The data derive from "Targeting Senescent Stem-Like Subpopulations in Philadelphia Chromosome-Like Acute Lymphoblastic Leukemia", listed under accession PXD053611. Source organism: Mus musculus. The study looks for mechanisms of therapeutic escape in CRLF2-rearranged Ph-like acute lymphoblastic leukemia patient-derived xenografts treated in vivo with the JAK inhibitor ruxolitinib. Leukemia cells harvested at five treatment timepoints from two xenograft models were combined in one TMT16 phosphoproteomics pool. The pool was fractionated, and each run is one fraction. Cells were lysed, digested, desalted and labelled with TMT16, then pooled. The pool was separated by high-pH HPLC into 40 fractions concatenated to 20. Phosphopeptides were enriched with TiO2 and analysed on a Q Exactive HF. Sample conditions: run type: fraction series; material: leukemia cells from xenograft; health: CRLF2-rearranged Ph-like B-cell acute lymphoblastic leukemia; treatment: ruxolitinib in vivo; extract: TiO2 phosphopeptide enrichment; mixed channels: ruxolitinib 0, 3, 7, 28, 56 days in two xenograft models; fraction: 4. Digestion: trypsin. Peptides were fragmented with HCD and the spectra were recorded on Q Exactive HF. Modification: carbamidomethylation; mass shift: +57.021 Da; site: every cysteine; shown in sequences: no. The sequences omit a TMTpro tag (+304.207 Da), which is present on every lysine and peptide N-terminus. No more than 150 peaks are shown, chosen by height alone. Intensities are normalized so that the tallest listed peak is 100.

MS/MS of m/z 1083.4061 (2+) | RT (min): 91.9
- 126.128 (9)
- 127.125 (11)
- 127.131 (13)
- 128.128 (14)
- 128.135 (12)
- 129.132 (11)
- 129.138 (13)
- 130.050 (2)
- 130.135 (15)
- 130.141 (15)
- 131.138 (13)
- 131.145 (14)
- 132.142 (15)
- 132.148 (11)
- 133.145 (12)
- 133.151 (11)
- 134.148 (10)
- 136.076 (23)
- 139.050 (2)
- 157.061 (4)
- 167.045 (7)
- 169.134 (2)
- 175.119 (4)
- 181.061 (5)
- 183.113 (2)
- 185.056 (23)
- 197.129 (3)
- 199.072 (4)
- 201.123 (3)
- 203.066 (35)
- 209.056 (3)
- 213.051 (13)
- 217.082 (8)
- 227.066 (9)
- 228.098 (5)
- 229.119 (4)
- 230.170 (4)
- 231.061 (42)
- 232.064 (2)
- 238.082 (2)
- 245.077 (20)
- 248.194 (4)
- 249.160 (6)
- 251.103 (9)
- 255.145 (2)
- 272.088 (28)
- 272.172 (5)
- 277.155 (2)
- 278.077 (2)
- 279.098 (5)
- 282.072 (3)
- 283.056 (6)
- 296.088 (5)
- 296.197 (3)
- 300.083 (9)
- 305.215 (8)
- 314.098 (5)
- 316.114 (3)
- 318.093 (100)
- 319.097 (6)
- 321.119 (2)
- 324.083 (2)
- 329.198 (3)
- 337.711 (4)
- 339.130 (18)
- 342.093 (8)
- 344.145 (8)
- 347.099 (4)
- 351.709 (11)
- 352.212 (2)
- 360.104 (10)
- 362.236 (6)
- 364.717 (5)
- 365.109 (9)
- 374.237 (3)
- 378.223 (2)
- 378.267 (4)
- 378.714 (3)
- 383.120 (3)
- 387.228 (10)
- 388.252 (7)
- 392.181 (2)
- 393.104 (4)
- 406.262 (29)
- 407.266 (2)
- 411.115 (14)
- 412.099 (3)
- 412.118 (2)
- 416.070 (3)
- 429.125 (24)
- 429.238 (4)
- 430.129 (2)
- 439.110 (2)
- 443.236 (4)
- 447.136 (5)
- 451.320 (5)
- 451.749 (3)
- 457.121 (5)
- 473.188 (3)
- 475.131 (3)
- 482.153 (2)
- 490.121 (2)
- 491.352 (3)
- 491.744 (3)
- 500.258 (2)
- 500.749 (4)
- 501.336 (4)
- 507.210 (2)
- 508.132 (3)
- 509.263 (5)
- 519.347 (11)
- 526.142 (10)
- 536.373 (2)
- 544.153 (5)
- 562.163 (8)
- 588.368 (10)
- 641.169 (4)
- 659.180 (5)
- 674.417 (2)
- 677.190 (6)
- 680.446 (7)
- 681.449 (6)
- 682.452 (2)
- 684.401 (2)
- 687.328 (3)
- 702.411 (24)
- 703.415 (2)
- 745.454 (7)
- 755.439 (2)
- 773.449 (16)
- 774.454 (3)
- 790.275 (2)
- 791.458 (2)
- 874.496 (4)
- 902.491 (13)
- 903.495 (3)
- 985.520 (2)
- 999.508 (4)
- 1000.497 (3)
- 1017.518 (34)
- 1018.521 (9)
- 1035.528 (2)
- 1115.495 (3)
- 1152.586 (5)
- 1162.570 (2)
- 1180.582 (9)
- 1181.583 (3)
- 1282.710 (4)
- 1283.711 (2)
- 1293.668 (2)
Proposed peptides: {"TLS(+79.97)NAEDYLDDEDS(+79.97)D": "secure, 99%"}
Mods: phosphorylation on S3 and phosphorylation on S14; Molecular formula: C76[13C]7H127N17[15N]2O44P2; Monoisotopic mass: 2164.7935 Da; Error: +1.9 ppm; Explained intensity: 53%; Bond coverage: 4 of 14; Residues the ladder does not order: S3-D7, Y8-E12, D13-D15
Ion assignments:
416.070 y3
406.262 b1
519.347 b2
1115.495 b7
203.066 y2-H3PO4
318.093 y3-H3PO4
447.136 y4-H3PO4
562.163 y5-H3PO4
677.190 y6-H3PO4
790.275 y7-H3PO4
501.336 b2-H2O
588.368 b3-H3PO4
702.411 b4-H3PO4
773.449 b5-H3PO4
902.491 b6-H3PO4
1017.518 b7-H3PO4
1180.582 b8-H3PO4
1293.668 b9-H3PO4
378.267 a1
491.352 a2
316.114 internal AED
342.093 internal DDE-H2O
344.145 internal LDD
360.104 internal DDE
392.181 internal DYL
473.188 internal LDDE
475.131 internal DDED
507.210 internal DYLD
136.076 imm Y
305.215 cleaved tag
126.128 tag reporter
127.125 tag reporter
127.131 tag reporter
128.128 tag reporter
128.135 tag reporter
129.132 tag reporter
129.138 tag reporter
130.135 tag reporter
130.141 tag reporter
131.138 tag reporter
131.145 tag reporter
132.142 tag reporter
132.148 tag reporter
133.145 tag reporter
133.151 tag reporter
134.148 tag reporter
319.097 y3-H3PO4 iso1
407.266 b1 iso1
703.415 b4-H3PO4 iso1
774.454 b5-H3PO4 iso1
903.495 b6-H3PO4 iso1
1018.521 b7-H3PO4 iso1
1181.583 b8-H3PO4 iso1